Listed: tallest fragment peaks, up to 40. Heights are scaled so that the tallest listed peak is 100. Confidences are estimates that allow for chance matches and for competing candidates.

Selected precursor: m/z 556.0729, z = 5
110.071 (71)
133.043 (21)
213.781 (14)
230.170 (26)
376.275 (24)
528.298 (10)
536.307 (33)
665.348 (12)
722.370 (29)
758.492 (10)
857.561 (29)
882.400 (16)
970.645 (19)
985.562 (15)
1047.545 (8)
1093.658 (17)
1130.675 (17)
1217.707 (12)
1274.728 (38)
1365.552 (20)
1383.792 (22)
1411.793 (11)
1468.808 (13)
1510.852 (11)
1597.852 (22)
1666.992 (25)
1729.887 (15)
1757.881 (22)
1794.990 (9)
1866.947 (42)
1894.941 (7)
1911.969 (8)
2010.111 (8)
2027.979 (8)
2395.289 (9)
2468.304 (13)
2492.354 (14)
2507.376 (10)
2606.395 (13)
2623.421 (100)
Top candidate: (+229.16)-NK(+229.16)GVLC(+57.02)SGHGEC(+57.02)HC(+57.02)GEC(+57.02)K(+229.16)
Conf.: high, 99%
Chemical formula: C104[13C]12H189N32[15N]3O35S4; Calculated mass: 2775.3282 Da; Intensity explained: 65%; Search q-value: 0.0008; Precursor neutral mass: 2775.328 Da; Residues the ladder does not order: N1-G3
Labelled peaks: 110.071 = Imm-H, 133.043 = Imm-C(cam), 230.170 = whole tag, 376.275 = y1, 536.307 = y2, 665.348 = y3, 722.370 = y4, 758.492 = b3, 857.561 = b4, 882.400 = y5, 970.645 = b5, 1130.675 = b6, 1217.707 = b7, 1274.728 = b8, 1365.552 = y9, 1383.792 = a9, 1411.793 = b9, 1468.808 = b10, 1597.852 = b11, 1729.887 = a12, 1757.881 = b12, 1866.947 = a13, 1894.941 = b13

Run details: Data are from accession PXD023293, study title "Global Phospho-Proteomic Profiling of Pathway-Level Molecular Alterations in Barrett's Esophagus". The sample derives from Homo sapiens. The sample: material: esophageal biopsy; multiplexed: Barrett's esophagus, paired adjacent normal and non-Barrett's control biopsies. Enzyme used for proteolysis: trypsin. The mass spectrometer used for acquisition was Q Exactive HF-X. Charge deconvolution was applied to those fragments whose charge was readable.